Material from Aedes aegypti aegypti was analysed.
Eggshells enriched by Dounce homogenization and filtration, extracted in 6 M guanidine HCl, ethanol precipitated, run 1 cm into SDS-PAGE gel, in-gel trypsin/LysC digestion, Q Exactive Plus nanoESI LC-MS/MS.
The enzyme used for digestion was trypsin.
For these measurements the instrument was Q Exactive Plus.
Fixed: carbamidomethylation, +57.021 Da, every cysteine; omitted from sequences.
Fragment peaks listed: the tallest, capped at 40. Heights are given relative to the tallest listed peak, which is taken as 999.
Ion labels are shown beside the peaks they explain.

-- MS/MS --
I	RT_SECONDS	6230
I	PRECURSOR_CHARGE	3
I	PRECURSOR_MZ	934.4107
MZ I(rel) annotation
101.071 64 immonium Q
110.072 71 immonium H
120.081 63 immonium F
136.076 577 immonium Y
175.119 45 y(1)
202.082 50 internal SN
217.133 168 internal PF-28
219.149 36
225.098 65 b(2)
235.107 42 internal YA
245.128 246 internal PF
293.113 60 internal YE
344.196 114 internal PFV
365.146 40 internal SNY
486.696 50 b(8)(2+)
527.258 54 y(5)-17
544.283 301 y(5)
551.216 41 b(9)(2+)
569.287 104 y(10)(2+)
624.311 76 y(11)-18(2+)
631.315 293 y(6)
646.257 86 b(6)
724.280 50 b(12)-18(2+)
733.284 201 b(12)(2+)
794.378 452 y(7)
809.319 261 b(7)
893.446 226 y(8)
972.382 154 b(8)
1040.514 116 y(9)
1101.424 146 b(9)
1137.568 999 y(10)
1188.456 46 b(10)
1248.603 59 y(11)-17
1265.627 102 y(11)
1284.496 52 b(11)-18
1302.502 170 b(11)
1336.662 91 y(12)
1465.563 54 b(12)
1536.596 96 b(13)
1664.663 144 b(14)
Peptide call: HSYSGNYYESNYAQPFVYSPGSQR (high, 99%)
Chemical formula: C126H169N33O41
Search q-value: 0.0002
Observed mass: 2800.210 Da
Order not shown by the fragments: H1-S2, Y3-N6, P20-Q23